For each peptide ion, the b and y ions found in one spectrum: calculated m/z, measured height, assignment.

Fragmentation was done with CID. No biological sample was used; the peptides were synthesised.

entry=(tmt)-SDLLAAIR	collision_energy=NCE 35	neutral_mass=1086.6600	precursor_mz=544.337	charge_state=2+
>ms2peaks
175.119/25 y1
272.184/1 y5^2
288.203/3 y2
317.202/6 b1
359.240/5 y3
430.277/8 y4
432.229/100 b2
656.445/93 y6
658.397/27 b4
729.434/42 b5
771.472/12 y7
800.472/80 b6
913.556/33 b7

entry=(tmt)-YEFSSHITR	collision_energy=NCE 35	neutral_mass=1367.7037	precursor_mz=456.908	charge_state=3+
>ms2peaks
175.119/22 y1
263.658/42 y4^2
276.167/28 y2
307.174/14 y5^2
350.690/14 y6^2
389.251/76 y3
393.234/12 b1
424.225/85 y7^2
488.746/10 y8^2
490.737/33 b6^2
522.276/49 b2
526.310/100 y4
547.279/13 b7^2
597.803/19 b8^2
613.342/19 y5
669.345/27 b3
700.374/8 y6
756.377/20 b4
843.409/23 b5
847.442/1 y7

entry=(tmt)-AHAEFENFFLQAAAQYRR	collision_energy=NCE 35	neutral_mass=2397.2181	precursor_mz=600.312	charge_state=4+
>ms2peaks
219.637/13 b2^2
255.155/14 b3^2
301.207/8 b1
319.677/47 b4^2
382.712/2 y6^2
393.211/25 b5^2
418.230/4 y7^2
438.266/47 b2
457.582/1 y11^3
457.732/23 b6^2
482.260/15 y8^2
494.283/4 y3
495.597/1 y12^3
509.303/12 b3
514.754/46 b7^2
538.802/43 y9^2
587.634/3 y14^3
588.288/53 b8^2
612.336/40 y10^2
622.342/1 y4
630.648/2 y15^3
638.346/25 b4
654.327/7 y16^3
661.822/8 b9^2
685.870/50 y11^2
693.379/2 y5
700.013/2 y17^3
718.364/4 b10^2
742.891/100 y12^2
764.416/1 y6
782.393/2 b11^2
785.414/6 b5
807.413/56 y13^2
853.430/1 b13^2
880.947/90 y14^2
914.457/3 b6
945.468/16 y15^2
963.512/1 y8
980.987/3 y16^2
1028.500/2 b7

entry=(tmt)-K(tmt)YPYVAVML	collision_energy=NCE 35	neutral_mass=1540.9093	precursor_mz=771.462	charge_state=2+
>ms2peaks
505.807/4 b4^2
555.342/14 b5^2
587.428/2 b1
590.860/52 b6^2
640.394/100 b7^2
705.915/56 b8^2
750.491/4 b2
955.496/1 y8
1010.608/1 b4
1109.676/3 b5
1180.713/3 b6
1279.781/3 b7

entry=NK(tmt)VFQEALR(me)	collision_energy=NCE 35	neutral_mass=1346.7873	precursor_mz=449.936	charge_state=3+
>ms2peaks
189.135/29 y1
302.219/12 y2
315.682/2 y5^2
359.726/1 b4^2
373.256/27 y3
389.216/2 y6^2
423.755/2 b5^2
438.751/21 y7^2
488.277/23 b6^2
523.795/100 b7^2
580.337/94 b8^2
630.357/13 y5
975.546/1 b6
1046.583/11 b7

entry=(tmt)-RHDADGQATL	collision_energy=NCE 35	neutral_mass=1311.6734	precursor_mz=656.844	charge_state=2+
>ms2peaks
386.271/5 b1
412.714/85 b5^2
432.245/2 y4
441.225/5 b6^2
489.267/7 y5
505.254/21 b7^2
523.330/8 b2
540.773/43 b8^2
591.297/25 b9^2
604.294/2 y6
638.357/100 b3
675.331/8 y7
709.394/2 b4
824.421/43 b5
927.417/2 y9
1009.501/2 b7
1080.538/1 b8

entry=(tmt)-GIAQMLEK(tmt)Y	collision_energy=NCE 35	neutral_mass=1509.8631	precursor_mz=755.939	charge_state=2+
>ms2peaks
287.192/24 b1
400.276/40 b2
471.313/28 b3
539.339/67 y2
556.305/2 y7^2
599.371/51 b4
612.847/2 y8^2
665.402/100 b8^2
668.382/33 y3
730.412/36 b5
781.466/34 y4
843.496/31 b6
912.506/45 y5
972.539/61 b7
1040.565/27 y6
1111.602/58 y7
1224.686/10 y8

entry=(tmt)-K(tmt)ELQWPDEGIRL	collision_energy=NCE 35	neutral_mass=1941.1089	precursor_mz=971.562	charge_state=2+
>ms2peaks
458.309/27 y4
587.351/100 y5
678.351/19 y11^2
702.378/3 y6
716.471/24 b2
742.911/10 b8^2
771.422/10 b9^2
799.431/29 y7
827.964/11 b10^2
829.555/16 b3
906.014/36 b11^2
985.510/11 y8
1113.569/5 y9
1143.693/33 b5
1226.653/22 y10
1355.695/100 y11
1484.815/13 b8
1654.921/3 b10